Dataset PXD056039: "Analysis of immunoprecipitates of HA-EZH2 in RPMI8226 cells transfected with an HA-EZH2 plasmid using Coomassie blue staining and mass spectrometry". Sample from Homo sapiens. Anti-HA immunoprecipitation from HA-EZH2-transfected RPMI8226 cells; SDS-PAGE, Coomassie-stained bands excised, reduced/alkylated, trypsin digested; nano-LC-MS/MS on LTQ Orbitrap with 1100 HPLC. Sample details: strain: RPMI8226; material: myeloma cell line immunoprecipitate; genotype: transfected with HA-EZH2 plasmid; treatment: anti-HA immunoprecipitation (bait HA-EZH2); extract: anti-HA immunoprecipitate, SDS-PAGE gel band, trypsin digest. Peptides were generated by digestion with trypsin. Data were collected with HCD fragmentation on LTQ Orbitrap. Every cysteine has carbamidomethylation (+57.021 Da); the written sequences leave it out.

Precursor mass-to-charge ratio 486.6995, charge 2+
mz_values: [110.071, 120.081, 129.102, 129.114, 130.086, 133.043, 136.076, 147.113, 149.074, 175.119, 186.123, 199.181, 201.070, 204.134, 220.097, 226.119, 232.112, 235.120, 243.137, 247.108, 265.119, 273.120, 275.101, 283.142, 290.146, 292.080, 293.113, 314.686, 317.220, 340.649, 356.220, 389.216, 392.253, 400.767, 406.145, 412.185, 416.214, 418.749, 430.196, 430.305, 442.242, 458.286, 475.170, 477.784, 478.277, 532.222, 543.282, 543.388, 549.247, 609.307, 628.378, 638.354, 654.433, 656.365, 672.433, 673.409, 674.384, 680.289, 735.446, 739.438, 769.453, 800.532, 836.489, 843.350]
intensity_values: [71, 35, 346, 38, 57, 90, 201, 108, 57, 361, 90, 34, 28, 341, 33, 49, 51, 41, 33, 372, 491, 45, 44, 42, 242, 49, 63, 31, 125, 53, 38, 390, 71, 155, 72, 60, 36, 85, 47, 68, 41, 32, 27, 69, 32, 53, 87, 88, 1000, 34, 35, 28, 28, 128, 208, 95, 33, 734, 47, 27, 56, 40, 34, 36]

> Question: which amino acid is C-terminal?
R, that is, arginine.

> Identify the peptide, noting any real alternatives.
EYMCVDR (secure, 99%)

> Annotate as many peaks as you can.
129.114: imm R | 133.043: imm C(cam) | 136.076: imm Y | 175.119: y1 | 265.119: a2 | 273.120: y2-NH3 | 275.101: b2-H2O | 290.146: y2 | 292.080: int(MC) | 293.113: b2 | 340.649: y5^2 | 389.216: y3 | 406.145: b3-H2O | 532.222: y4-NH3 | 549.247: y4 | 680.289: y5 | 843.350: y6

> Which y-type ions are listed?
y1, y2, y3, y4, y5 and y6.